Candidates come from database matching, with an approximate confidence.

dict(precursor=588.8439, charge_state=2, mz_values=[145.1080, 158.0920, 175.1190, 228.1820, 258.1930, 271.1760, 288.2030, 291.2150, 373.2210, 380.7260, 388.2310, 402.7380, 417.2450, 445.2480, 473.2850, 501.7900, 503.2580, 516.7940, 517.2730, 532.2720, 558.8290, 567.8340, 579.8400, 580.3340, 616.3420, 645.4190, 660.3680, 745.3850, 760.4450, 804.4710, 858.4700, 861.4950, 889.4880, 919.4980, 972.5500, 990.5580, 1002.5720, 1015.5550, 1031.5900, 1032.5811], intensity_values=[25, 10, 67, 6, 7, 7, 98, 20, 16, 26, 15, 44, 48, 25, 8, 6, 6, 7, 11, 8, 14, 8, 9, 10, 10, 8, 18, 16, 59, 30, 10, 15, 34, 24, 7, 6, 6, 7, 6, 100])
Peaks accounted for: 175.1190 [y1] | 288.2030 [y2] | 417.2450 [y3] | 532.2720 [y4] | 804.4710 [y5] | 402.7380 [y5^2] | 919.4980 [y6] | 258.1930 [b1] | 373.2210 [b2] | 645.4190 [b3] | 760.4450 [b4] | 380.7260 [b4^2] | 889.4880 [b5] | 445.2480 [b5^2] | 1002.5720 [b6] | 501.7900 [b6^2] | 158.0920 [y1-NH3] | 271.1760 [y2-NH3] | 861.4950 [a5] | 579.8400 [parent-H2O^2] | 580.3340 [parent-NH3^2] | 388.2310 [int. DK[iTRAQ4plex]] | 503.2580 [int. DK[iTRAQ4plex]D] | 517.2730 [int. K[iTRAQ4plex]DE] | 145.1080 [whole tag]
Ranking:
- [iTRAQ4plex]-LDK[iTRAQ4plex]DEIR (confidence 99%)
Formula: C45[13C]6H89N13[15N]2O16 | Calculated mass: 1175.6754 Da | Explained intensity: 72% | Bond coverage: 6 of 6 | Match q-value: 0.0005 | Protein: Reticulocalbin-1 (Rcn1, Q05186) | Residues: 258-264 | Species: Mus musculus

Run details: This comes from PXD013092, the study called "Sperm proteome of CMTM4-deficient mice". Organism of origin: Mus musculus. The sample: material: sperm; itraq mix: Cmtm4 knockout and wild type. The peptides result from digestion with trypsin. Measured on Q Exactive.